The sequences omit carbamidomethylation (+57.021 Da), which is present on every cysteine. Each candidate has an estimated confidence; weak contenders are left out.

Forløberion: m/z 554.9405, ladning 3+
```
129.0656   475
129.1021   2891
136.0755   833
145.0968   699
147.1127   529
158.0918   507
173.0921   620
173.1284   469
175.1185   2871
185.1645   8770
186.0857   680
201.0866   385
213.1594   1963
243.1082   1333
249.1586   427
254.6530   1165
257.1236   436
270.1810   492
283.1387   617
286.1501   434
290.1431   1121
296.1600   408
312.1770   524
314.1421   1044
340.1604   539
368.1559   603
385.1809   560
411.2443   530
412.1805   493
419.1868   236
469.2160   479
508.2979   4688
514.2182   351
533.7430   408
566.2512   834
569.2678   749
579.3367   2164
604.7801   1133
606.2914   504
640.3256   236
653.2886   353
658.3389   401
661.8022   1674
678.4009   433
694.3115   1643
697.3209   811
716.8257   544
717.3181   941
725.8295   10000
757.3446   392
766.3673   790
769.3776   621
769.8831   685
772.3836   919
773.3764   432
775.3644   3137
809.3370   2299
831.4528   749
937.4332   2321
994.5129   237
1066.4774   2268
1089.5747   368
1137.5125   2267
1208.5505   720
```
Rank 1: IVGANAAEKDQFEDR
Est. probability: 99%
Molecular formula: C70H111N21O26
Calculated monoisotopic mass: 1661.8009 Da
Matched intensity: 67%
Bond coverage: 14 of 14
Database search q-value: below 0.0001
From protein: Glycerol-3-phosphate dehydrogenase [NAD(+)] (A0A7M7H7T6)
Residues: 22-36
Organism: Nasonia vitripennis
Neutral mass: 1661.800 Da
Order taken from the database: none
Annotation: y13++ at 725.8295 | a2 at 185.1645 | y14++ at 775.3644 | y1 at 175.1185 | y7 at 937.4332 | y6 at 809.3370 | y8 at 1066.4774 | y9 at 1137.5125 | b2 at 213.1594 | y11++ at 661.8022 | y5 at 694.3115 | internal GAN at 243.1082 | y10++ at 604.7801 | y2 at 290.1431 | y13-NH3++ at 717.3181 | y4 at 566.2512 | y12++ at 697.3209 | y14-H2O++ at 766.3673 | y9++ at 569.2678 | y10 at 1208.5505 | internal AN at 186.0857 | internal AE-CO at 173.0921 | y13-H2O++ at 716.8257 | y1-NH3 at 158.0918 | b3 at 270.1810 | y7++ at 469.2160 | internal GA at 129.0656 | internal ANA at 257.1236 | y8++ at 533.7430 | internal AE at 201.0866 | y11-NH3++ at 653.2886 | y3 at 419.1868

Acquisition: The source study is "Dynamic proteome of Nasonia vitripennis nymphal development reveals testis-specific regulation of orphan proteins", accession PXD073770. The sample originates from Nasonia vitripennis. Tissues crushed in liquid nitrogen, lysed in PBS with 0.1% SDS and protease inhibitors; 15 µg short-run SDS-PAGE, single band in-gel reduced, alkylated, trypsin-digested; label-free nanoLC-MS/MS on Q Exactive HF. Protease used: trypsin. Recorded on Q Exactive HF.